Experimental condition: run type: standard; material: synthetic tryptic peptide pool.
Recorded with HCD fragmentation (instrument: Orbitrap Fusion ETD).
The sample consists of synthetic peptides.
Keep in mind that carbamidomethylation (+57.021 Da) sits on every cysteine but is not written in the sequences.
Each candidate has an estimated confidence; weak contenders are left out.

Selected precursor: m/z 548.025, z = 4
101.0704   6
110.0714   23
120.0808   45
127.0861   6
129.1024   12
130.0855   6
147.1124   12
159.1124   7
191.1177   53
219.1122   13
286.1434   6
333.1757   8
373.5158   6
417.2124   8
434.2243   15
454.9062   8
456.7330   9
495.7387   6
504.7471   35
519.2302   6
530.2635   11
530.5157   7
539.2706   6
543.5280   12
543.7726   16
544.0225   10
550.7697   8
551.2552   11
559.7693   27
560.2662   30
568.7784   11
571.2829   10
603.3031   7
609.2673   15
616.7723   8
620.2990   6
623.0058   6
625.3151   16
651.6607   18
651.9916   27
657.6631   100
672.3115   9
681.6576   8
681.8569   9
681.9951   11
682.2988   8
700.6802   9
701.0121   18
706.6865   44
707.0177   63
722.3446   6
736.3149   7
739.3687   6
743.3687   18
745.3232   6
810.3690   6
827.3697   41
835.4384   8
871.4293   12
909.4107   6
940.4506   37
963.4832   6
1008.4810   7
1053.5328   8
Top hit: AFYRSSDLIQHQATHTGEK (prob. 0.99)
Molecular formula: C95H145N29O31
Intensity explained: 77%
Bond coverage: 15 of 18
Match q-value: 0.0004
Precursor neutral mass: 2188.071 Da
Residues whose order the peaks leave open: R4-S5, A13-T14, G17-E18
Peaks accounted for: 101.0704 [Q immonium], 110.0714 [H immonium], 120.0808 [F immonium], 129.1024 [y1-H2O], 130.0855 [y1-NH3], 147.1124 [y1], 191.1177 [a2], 219.1122 [b2], 286.1434 [y5++], 333.1757 [y3], 417.2124 [y11+++], 434.2243 [y4], 454.9062 [y12+++], 495.7387 [y9-H2O++], 504.7471 [y9++], 530.2635 [y18++++], 530.5157 [y18++++ iso1], 543.5280 [precursor-H2O++++], 543.7726 [precursor-NH3++++], 544.0225 [precursor-NH3++++ iso1], 559.7693 [y10-H2O++], 560.2662 [y10-NH3++], 568.7784 [y10++], 571.2829 [y5], 603.3031 [y16+++], 625.3151 [b5], 657.6631 [y17+++], 681.6576 [b18+++], 681.8569 [y12++], 681.9951 [b18+++ iso1], 706.6865 [y18+++], 707.0177 [y18+++ iso1], 739.3687 [y13++], 743.3687 [y7], 827.3697 [b7], 871.4293 [y8], 940.4506 [b8], 1008.4810 [y9], 1053.5328 [b9]